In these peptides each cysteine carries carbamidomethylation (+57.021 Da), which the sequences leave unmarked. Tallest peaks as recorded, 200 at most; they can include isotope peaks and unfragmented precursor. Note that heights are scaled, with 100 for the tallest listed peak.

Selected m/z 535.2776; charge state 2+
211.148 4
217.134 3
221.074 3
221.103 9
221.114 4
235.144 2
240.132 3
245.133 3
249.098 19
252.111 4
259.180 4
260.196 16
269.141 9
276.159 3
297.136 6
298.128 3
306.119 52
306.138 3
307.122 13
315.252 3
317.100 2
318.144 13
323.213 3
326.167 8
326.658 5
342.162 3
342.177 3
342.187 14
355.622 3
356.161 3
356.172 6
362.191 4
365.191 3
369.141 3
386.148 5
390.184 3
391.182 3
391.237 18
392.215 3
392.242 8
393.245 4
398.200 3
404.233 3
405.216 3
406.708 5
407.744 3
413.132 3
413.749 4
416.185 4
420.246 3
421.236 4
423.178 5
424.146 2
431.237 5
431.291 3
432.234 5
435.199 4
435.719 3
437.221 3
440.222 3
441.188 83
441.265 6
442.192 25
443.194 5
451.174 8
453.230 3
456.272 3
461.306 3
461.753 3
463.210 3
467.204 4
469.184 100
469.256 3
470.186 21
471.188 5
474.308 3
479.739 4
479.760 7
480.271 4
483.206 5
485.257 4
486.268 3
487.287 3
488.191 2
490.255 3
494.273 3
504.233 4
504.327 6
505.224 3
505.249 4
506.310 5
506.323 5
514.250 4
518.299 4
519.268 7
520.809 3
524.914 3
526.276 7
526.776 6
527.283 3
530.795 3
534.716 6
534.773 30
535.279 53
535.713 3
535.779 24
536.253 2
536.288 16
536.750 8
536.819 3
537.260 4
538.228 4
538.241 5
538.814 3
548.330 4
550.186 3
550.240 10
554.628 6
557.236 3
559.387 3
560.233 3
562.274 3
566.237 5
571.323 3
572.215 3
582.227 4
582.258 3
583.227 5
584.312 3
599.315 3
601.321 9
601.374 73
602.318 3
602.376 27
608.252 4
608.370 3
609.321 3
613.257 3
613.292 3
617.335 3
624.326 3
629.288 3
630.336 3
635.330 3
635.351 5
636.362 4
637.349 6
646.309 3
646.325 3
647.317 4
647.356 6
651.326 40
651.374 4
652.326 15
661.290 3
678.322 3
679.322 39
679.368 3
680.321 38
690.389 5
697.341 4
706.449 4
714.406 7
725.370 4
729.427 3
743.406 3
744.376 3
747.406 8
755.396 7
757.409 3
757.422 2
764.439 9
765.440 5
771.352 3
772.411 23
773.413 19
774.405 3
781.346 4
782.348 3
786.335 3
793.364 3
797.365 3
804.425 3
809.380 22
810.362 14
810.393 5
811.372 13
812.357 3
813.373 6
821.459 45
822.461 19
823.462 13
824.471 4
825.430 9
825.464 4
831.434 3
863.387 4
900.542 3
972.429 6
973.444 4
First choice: (pyro)-EHGYPIMLK - probable
Theoretical neutral mass: 1068.5426 Da; Matched intensity: 55%; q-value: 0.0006; Neutral mass: 1068.541 Da; Residues whose order the peaks leave open: L8-K9
Interpreted peaks: 221.103 is a2, 245.133 is internal IM, 249.098 is b2, 260.196 is y2, 306.119 is b3, 307.122 is b3 isotope, 318.144 is internal GYP, 342.187 is internal PIM, 391.237 is y3, 392.242 is y3 isotope, 393.245 is y3 2nd isotope, 441.188 is a4, 442.192 is a4 isotope, 443.194 is a4 2nd isotope, 451.174 is b4-H2O, 469.184 is b4, 470.186 is b4 isotope, 471.188 is b4 2nd isotope, 479.760 is y8 2+, 504.327 is y4, 505.249 is internal YPIM, 526.276 is p-H2O 2+, 526.776 is p-H2O 2+ isotope, 535.279 is p 2+, 535.779 is p 2+ isotope, 538.241 is a5, 566.237 is b5, 601.374 is y5, 602.376 is y5 isotope, 651.326 is a6, 652.326 is a6 isotope, 679.322 is b6, 747.406 is y6-NH3, 764.439 is y6, 765.440 is y6 isotope, 804.425 is y7-NH3, 810.362 is b7, 811.372 is b7 isotope, 821.459 is y7, 822.461 is y7 isotope, 823.462 is y7 2nd isotope, 824.471 is y7 3rd isotope

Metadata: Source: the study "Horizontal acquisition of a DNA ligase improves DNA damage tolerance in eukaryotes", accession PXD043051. Sample species: Adineta vaga. Recorded for this sample: material: whole animal soluble protein extract. Peptides were generated by digestion with trypsin. Instrument for these spectra: timsTOF Pro.